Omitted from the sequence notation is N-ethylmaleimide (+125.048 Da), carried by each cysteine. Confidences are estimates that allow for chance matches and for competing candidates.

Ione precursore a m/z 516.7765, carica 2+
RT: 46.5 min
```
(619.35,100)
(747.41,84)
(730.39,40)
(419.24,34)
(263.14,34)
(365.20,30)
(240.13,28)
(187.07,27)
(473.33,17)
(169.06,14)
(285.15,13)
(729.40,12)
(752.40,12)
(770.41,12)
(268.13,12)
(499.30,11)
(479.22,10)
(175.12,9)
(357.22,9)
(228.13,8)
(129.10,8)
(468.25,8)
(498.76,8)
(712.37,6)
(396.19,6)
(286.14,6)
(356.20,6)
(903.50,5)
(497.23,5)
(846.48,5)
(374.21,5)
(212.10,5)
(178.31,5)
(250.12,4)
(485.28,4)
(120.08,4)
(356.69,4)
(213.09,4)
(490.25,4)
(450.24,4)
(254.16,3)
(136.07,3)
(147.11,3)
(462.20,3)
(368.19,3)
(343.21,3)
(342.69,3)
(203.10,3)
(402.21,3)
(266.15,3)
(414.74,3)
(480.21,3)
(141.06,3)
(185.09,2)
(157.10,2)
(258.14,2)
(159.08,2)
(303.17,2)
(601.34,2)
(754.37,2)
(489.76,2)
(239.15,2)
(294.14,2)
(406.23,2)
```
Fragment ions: 263.14: y2 | 419.24: y3 | 619.35: y5 | 747.41: y6 | 374.21: y6++ | 846.48: y7 | 903.50: y8 | 187.07: b2 | 286.14: b3 | 770.41: b7 | 402.21: y3-NH3 | 601.34: y5-H2O | 729.40: y6-H2O | 730.39: y6-NH3 | 365.20: y6-H2O++ | 414.74: y7-H2O++ | 169.06: b2-H2O | 268.13: b3-H2O | 396.19: b4-H2O | 497.23: b5-H2O | 752.40: b7-H2O | 159.08: a2 | 258.14: a3 | 129.10: int GV-CO | 157.10: int GV | 228.13: int VQ | 254.16: int RP | 285.15: int GVQ | 357.22: int TVR | 485.28: int QTVR | 120.08: F immonium
Candidate: EGVQTVRPF
Est. probability: 0.99
Next best: none found
Formula: C46H73N13O14 | Mass error: -1.5 ppm | Explained intensity: 74% | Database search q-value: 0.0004 | Specificity: one end was not made by the enzyme

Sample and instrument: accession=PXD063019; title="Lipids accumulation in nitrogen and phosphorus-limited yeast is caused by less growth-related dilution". The study's record names Yarrowia lipolytica and Rhodotorula toruloides. Recorded for this sample: strain: IFO0880; material: cells; method: label-free data-dependent acquisition, Orbitrap Fusion Lumos. The enzyme used for digestion was trypsin. Fragmented by HCD.